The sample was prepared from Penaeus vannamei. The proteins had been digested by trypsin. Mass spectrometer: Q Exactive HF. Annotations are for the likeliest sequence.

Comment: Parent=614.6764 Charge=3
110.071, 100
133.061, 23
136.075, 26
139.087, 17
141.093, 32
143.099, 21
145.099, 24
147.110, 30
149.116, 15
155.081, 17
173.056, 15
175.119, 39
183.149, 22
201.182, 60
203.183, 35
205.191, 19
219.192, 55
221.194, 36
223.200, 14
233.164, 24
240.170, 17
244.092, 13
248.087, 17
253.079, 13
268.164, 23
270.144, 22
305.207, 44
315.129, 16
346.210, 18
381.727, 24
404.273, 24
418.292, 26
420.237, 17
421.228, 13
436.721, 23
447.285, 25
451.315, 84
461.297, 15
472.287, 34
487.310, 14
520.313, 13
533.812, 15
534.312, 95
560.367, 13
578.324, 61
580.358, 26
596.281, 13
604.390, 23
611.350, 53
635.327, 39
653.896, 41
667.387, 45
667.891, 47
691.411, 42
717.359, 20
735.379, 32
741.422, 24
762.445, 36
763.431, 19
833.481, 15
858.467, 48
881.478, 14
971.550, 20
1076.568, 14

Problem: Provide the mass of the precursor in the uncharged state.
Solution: 1841.007 Da = 3 × (m/z − 1.00728).

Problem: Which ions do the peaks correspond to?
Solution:
447.285	b2
451.315	y1
578.324	b3
580.358	y2
667.387	y3
691.411	b4
762.445	b5
833.481	b6
881.478	y5
1076.568	b8

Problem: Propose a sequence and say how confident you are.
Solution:
* [iTRAQ8plex]-AAMLAAQDVSEK[iTRAQ8plex] (confidence 99%)

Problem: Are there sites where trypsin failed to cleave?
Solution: None.

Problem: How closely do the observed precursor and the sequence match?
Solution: Against the calculated m/z of 614.6799, the error is -5.7 ppm.

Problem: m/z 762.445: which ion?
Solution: The annotation at m/z 762.445 is b5, which stands for the first 5 residues (AAMLA), charge 1+.

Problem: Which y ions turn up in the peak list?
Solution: y1, y2, y3 and y5.